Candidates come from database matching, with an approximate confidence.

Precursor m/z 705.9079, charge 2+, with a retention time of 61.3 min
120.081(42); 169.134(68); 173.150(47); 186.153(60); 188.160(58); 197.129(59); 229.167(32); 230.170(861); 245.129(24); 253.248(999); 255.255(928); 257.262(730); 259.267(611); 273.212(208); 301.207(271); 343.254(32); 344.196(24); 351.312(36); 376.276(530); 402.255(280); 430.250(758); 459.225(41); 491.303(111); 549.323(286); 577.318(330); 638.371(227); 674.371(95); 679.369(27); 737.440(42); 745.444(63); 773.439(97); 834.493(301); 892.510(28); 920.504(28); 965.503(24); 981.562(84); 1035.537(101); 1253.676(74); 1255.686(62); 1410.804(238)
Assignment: (+229.16)-AEFPVFDK(+229.16) [firm, 99%]
Modified residues: a TMT 6/10/11-plex tag on the N-terminus and a TMT 6/10/11-plex tag on K8 | Calculated mass: 1409.7960 Da | Mass error: +3.7 ppm | Intensity explained: 58% | Bonds covered: 7 of 7 | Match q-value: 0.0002 | From protein: Glutathione peroxidase (KIW84_070882, A0A9D4ZU59) | Taxon: Pisum sativum | Measured neutral mass: 1409.801 Da
Ion assignments: intact tag 230.170; b2 430.250; y1 376.276; b3 577.318; y5 834.493; a3 549.323; a2 402.255; b1 301.207; p 1410.804; y3 638.371; a1 273.212; y2 491.303; b7 1035.537; b5 773.439; b4 674.371; y6 981.562; int. PV-CO 169.134; a5 745.444; int. PV 197.129; y4 737.440; imm(F) 120.081; int. PVFD 459.225; b6 920.504; a6 892.510; int. FPV 344.196; int. FP 245.129

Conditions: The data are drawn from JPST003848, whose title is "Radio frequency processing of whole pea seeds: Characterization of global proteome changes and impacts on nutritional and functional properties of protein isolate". The sample originates from Lathyrus oleraceus subsp. oleraceus. Sample details: material: seed protein isolate. Digestion of the proteins employed trypsin. Acquisition was done on Q Exactive.